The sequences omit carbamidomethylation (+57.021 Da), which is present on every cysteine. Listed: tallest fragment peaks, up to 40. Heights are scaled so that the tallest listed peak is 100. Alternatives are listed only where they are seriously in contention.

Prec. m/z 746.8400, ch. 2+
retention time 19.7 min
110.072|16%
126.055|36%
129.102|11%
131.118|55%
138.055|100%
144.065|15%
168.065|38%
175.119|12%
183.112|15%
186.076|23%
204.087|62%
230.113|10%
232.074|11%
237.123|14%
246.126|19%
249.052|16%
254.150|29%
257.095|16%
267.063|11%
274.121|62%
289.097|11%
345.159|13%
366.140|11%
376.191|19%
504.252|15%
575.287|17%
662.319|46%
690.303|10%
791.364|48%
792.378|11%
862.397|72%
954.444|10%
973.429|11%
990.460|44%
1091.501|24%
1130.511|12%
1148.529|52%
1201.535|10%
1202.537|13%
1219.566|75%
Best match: LCAGTQAESAQSNR
How sure: 0.90
Formula: C57H97N21O24S
Theoretical neutral mass: 1491.6736 Da
Intensity explained: 54%
Protein: Glutamate-rich WD repeat-containing protein 1 (GRWD1, Q9BQ67)
Protein positions: 89-102
Measured neutral mass: 1491.665 Da
Stretches of unproven order: S12-N13
Assignments:
- 1219.566: y12
- 862.397: y8
- 274.121: b2
- 1148.529: y11
- 791.364: y7
- 662.319: y6
- 990.460: y9
- 1091.501: y10
- 376.191: y3
- 246.126: a2
- 575.287: y5
- 504.252: y4
- 1202.537: y12-NH3
- 345.159: b3
- 1130.511: y11-H2O
- 175.119: y1
- 973.429: y9-NH3
- 232.074: int CA
- 289.097: int CAG
- 230.113: int TQ
- 690.303: y13^2

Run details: Sample organism: Homo sapiens. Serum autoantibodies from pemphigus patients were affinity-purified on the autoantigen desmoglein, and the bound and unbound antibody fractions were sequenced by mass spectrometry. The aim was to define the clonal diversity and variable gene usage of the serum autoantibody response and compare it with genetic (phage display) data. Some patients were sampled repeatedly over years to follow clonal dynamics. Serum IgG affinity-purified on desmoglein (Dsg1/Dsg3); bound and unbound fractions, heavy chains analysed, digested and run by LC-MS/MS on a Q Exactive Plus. Recorded for this sample: material: serum antibodies; clinical group: pemphigus; extract: desmoglein affinity-purified (bound) fraction; method: LC-MS/MS, Q Exactive Plus. The experiment used HCD for fragmentation.